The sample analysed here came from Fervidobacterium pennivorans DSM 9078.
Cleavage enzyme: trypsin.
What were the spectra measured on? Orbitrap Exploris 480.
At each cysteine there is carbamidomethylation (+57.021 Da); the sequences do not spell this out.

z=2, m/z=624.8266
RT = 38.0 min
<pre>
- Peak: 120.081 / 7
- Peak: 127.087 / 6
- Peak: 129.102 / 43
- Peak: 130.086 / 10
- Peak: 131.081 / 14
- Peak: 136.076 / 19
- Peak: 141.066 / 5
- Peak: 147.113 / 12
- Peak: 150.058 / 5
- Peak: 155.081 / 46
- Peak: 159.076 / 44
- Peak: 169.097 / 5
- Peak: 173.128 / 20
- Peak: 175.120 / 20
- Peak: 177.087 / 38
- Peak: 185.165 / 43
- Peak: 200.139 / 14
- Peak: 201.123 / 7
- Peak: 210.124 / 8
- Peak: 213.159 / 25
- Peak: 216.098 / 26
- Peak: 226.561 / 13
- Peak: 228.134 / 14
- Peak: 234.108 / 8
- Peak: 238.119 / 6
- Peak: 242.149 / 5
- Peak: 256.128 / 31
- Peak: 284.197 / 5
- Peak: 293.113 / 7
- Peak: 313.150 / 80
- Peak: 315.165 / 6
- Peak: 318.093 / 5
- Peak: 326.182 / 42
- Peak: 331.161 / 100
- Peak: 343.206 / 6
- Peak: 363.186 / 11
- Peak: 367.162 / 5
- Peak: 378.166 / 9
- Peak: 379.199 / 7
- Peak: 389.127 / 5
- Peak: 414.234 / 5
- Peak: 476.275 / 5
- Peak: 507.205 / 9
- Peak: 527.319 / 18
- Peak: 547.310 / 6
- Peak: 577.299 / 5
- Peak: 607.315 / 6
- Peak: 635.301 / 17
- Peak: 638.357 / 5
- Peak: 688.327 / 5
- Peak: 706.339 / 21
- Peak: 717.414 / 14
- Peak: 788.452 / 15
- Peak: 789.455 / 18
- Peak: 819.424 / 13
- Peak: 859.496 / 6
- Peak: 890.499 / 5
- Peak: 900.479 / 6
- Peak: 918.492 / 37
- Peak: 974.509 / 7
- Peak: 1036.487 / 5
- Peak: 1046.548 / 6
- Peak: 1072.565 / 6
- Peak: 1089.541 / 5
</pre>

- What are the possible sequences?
  VLAKDVYEPGTG, confident, 99%

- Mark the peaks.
  177.09 (y2); 234.11 (y3); 331.16 (y4); 1036.49 (y10); 213.16 (b2); 284.20 (b3); 527.32 (b5); 789.46 (b7); 918.49 (b8); 1072.57 (b10); 159.08 (y2-18); 216.10 (y3-18); 313.15 (y4-18); 900.48 (b8-18); 185.17 (a2); 890.50 (a8); 127.09 (int(PG-28)); 155.08 (int(PG)); 200.14 (int(AK)); 238.12 (int(PGT-18)); 256.13 (int(PGT)); 293.11 (int(YE)); 315.17 (int(AKD)); 378.17 (int(DVY)); 414.23 (int(AKDV)); 507.21 (int(DVYE)); 136.08 (Imm-Y)

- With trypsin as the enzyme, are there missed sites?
  Missed sites: 1, after K4.

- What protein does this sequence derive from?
  DNA-directed RNA polymerase subunit beta' (rpoC, H9UF08), residues 1108 to 1119.

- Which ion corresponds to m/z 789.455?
  It is b7 at m/z 789.455: the first 7 residues (VLAKDVY), charge 1+.

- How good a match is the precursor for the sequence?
  A theoretical m/z of 624.8272 puts the error at -0.9 ppm.